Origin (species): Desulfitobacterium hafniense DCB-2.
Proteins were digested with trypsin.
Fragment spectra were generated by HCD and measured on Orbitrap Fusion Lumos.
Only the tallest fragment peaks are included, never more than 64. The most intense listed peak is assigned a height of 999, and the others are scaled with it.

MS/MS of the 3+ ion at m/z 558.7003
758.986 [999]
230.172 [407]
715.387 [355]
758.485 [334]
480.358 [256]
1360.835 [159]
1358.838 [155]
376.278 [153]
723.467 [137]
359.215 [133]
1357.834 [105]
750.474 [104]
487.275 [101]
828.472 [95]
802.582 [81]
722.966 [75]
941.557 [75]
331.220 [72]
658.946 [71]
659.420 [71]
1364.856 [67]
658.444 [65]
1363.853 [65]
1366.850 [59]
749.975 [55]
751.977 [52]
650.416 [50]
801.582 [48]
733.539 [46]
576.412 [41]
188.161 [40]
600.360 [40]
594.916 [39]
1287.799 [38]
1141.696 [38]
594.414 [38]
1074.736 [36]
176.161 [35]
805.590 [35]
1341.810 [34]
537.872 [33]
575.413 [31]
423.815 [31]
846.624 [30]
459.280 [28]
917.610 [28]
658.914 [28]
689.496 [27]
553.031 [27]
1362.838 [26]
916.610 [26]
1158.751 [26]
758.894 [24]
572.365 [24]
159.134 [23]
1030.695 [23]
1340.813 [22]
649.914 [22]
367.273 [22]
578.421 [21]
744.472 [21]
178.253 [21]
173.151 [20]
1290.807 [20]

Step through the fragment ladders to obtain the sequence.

The precursor's neutral mass is 1673.079 Da, given m/z 558.7003 and charge 3+.

y series read C-terminus first; origin at water plus a proton (19.018):
y1 376.278: +357.260 = K(+229.16)
y2 733.539: +357.261 = K(+229.16)
y3 846.624: +113.085 = L/I
y5 1074.736: +228.112 = possibly D + L/I, or E + V, or M + P
Remainder from the last y ion to MH+: 599.35 = a stretch of undetermined residues

b ions in order from the N-terminus, measured from a proton (1.007):
b1 359.215: +358.208 = E with the terminal +229.16
b2 487.275: +128.060 = Q
b3 600.360: +113.085 = L/I
b4 715.387: +115.027 = D
b5 828.472: +113.085 = L/I
b6 941.557: +113.085 = L/I
Taking water and the last b ion from MH+ leaves 714.52 = a mass that would fit K(+229.16) + K(+229.16)

The peptide in the match is (tmt)-EQLDLLK(tmt)K(tmt), at 1673.070 Da by calculation. The steps do not tell L from I, so the letters chosen there are not shown by the ladders.

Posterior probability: 99%
Peak labels: whole tag (230.172); a1+ (331.220); b1+ (359.215); y2++ (367.273); y1+ (376.278); y3++ (423.815); a2+ (459.280); y4++ (480.358); b2+ (487.275); y5++ (537.872); precursor-NH3+++ (553.031); a3+ (572.365); y6++ (594.414); y6++ isotope (594.916); b3+ (600.360); b7++ (649.914); y7++ (658.444); y7++ isotope (658.946); b4+ (715.387); y2+ (733.539); b5+ (828.472); y3+ (846.624); b6+ (941.557); y5+ (1074.736)